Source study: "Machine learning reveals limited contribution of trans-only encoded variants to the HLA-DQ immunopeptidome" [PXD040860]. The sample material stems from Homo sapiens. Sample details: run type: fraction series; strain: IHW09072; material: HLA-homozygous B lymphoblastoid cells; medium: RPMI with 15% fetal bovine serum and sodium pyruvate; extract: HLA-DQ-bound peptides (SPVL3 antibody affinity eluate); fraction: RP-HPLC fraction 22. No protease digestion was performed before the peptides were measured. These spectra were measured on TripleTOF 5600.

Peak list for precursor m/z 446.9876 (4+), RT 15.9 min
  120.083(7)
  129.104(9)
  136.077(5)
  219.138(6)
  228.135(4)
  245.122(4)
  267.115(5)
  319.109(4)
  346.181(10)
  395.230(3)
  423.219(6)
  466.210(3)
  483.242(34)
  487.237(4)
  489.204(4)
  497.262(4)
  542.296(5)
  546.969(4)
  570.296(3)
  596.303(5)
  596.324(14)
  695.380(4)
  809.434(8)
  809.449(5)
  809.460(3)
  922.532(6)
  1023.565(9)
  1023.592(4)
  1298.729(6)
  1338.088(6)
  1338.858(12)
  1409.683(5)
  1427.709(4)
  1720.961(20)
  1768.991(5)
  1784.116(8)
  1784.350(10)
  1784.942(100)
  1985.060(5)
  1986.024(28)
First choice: M(+15.99)PLEFKTLNVLHNRG
ID confidence: confident, 99%
Modifications: oxidation on M1 | Elemental formula: C79H129N23O22S | Theoretical neutral mass: 1783.9403 Da | Error: -10.6 ppm | Intensity explained: 49% | Cleavages seen: 6 of 14 | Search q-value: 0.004 | Protein match: CMP-N-acetylneuraminate-poly-alpha-2,8-sialyltransferase (ST8SIA4, Q92187) | Location: 333-347 | Taxon: Homo sapiens | Precursor neutral mass: 1783.921 Da
Fragment annotation: 346.18 y3; 483.24 y4; 596.32 y5; 809.43 y7; 1023.57 y9; 1298.73 y11; 466.21 y4-NH3; 423.22 b4-CH4SO; 1784.94 parent